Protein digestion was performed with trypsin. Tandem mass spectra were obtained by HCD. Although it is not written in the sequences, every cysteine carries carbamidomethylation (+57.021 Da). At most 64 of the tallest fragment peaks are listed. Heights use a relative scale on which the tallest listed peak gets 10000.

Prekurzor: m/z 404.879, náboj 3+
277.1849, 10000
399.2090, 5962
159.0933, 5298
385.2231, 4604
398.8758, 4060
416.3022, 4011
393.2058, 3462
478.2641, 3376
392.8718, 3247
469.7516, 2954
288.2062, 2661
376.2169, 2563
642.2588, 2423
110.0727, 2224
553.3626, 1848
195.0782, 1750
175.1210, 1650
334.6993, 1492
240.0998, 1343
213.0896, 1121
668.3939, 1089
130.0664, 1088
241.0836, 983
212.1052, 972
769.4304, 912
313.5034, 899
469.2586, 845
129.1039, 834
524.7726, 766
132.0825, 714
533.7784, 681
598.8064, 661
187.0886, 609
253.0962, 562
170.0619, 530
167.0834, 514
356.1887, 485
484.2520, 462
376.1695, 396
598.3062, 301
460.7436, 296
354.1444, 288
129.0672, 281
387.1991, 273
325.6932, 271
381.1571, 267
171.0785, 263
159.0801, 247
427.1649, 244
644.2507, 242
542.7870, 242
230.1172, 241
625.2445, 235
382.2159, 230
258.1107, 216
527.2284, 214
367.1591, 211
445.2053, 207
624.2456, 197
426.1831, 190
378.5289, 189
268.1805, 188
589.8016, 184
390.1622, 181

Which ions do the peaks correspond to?
175.1210	y1 +R
288.2062	y2 +L
416.3022	y3 +K
553.3626	y4 +H
277.1849	y4 2+
668.3939	y5 +D
334.6993	y5 2+
385.2231	y6 2+ +T
478.2641	y7 2+ +W
542.7870	y8 2+ +E
258.1107	b2 +QE
325.6932	y5-H2O 2+
376.2169	y6-H2O 2+
469.2586	y7-H2O 2+
469.7516	y7-NH3 2+
533.7784	y8-H2O 2+
240.0998	b2-H2O
241.0836	b2-NH3
426.1831	b3-H2O
427.1649	b3-NH3
527.2284	b4-H2O
642.2588	b5-H2O
390.1622	b6-H2O 2+
230.1172	a2
398.8758	precursor-H2O 3+
253.0962	internal-DH
354.1444	internal-TDH
110.0727	immonium H
159.0933	immonium W
399.2090	precursor-H2O 3+ iso1

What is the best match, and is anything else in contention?
QEWTDHKLR, 99%

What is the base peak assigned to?
The peak at m/z 277.1849 comes from y4 2+, that is, the last 4 residues (HKLR), charge 2+.

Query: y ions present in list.
y1, y2, y3, y4, y5, y6, y7 and y8.

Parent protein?
Neuronal acetylcholine receptor subunit beta-3 (CHRNB3, Q05901), residues 83 to 91.